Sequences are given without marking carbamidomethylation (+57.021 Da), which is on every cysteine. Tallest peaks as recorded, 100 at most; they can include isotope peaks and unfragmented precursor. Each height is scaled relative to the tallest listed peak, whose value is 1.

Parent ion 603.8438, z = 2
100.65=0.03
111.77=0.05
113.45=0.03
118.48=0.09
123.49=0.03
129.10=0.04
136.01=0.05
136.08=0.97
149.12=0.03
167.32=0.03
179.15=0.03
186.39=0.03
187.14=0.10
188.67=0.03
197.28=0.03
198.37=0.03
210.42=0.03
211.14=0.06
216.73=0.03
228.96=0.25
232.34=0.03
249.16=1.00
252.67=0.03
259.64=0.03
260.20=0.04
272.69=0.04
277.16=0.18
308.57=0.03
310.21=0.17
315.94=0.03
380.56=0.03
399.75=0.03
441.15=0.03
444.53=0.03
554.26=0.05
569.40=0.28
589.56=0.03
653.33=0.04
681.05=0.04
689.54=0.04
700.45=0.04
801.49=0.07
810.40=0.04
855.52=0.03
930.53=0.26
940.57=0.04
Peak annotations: 260.20 = y2 +IK | 569.40 = y5 +PLV | 700.45 = y6 +M | 801.49 = y7 +T | 930.53 = y8 +E | 277.16 = b2 +YI | 129.10 = y1-H2O | 249.16 = a2 | 211.14 = internal-PL | 310.21 = internal-PLV | 136.08 = imm(Y)
Best hit: YIETMPLVIK (confident)
Mods: none
Precursor mass error: +0.1 ppm
Share of listed intensity explained: 67%
Cleavages seen: 5 of 9
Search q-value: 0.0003
Observed mass: 1205.673 Da

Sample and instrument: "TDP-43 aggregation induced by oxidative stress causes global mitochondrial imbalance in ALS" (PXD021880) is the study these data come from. Organism of origin: Mus musculus. Proteins were proteolysed with trypsin. Data acquired on Q Exactive HF. Fragment peaks have been charge-reduced to 1+ wherever their charge could be determined.